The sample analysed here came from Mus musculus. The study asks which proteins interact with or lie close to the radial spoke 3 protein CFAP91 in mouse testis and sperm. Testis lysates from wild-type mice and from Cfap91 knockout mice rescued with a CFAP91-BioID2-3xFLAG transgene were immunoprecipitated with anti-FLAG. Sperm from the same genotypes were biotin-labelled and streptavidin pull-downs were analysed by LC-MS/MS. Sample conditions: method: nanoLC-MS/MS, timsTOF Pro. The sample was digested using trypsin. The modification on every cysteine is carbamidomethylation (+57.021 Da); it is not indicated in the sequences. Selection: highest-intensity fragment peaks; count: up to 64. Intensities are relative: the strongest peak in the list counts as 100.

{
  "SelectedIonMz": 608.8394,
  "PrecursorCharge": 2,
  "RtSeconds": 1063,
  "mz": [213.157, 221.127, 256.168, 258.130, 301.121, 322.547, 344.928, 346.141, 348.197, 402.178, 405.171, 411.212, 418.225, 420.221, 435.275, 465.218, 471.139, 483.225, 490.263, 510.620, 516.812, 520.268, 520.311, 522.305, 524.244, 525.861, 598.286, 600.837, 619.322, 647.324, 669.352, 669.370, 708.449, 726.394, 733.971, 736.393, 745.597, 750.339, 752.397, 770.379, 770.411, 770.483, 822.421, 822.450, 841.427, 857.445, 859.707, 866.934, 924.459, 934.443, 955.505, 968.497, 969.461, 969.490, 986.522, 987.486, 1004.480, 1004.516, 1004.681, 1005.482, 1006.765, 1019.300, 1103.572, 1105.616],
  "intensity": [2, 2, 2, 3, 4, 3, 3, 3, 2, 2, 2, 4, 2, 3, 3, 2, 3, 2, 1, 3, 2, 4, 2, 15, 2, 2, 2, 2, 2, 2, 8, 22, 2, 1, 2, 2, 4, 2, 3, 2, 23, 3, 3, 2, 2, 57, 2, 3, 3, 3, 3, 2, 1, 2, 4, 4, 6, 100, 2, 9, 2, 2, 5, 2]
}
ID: LVFSTFSLFR (confidence 0.99)
Share of listed intensity explained: 64%; Bond coverage: 7 of 9; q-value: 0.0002; Protein: Steroid 17-alpha-hydroxylase/17,20 lyase (Cyp17a1, P27786); Location: 127-136
Ion assignments:
b2	213.16
y7-H2O(2+)	420.22
y3	435.28
int. FSTF	483.23
y4	522.31
y5	669.37
y6-H2O	752.40
y6	770.41
y7	857.45
y8-H2O	986.52
y8-NH3	987.49
y8	1004.52
y9	1103.57